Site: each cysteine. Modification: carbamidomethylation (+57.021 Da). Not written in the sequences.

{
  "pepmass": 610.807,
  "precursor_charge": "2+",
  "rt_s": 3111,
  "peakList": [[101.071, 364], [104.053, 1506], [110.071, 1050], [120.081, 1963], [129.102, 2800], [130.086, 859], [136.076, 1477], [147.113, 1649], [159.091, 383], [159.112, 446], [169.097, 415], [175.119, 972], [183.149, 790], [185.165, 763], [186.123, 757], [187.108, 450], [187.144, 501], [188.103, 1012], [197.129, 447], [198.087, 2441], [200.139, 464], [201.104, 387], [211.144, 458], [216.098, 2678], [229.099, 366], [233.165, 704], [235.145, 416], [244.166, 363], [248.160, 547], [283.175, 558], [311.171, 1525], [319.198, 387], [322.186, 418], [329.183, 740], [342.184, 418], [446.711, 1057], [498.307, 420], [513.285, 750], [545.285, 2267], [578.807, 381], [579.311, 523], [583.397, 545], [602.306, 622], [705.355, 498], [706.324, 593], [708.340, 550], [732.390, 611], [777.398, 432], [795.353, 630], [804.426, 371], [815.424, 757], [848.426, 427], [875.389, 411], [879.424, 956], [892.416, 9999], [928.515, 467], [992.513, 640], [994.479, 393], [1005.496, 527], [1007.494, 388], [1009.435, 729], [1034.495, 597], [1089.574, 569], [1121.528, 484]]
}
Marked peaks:
147.113: y1 +K
248.160: y2 +T
319.198: y3 +A
732.390: y7
879.424: y8 +M[Oxidation]
992.513: y9 +I
1089.574: y10 +P
545.285: y10++
229.099: b2 +MP
342.184: b3 +I
129.102: y1-H2O
130.086: y1-NH3
815.424: y8-CH4SO
928.515: y9-CH4SO
513.285: y10-CH4SO++
201.104: a2
578.807: p-CH4SO++
104.053: imm(M)
579.311: p-CH4SO++ 13C
First choice: MPIM[Oxidation]NGLEATK - 0.99
Theoretical neutral mass: 1219.5941 Da
Explained intensity: 29%
Measured neutral mass: 1219.599 Da

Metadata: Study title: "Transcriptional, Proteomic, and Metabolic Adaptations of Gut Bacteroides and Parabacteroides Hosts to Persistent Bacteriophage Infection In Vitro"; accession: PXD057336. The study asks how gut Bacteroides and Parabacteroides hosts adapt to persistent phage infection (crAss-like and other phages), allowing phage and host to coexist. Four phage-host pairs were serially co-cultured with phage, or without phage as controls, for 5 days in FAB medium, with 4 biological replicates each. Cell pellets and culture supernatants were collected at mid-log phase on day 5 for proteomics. The protease used was trypsin. Peptides were fragmented with HCD and the spectra were recorded on Orbitrap Exploris 480.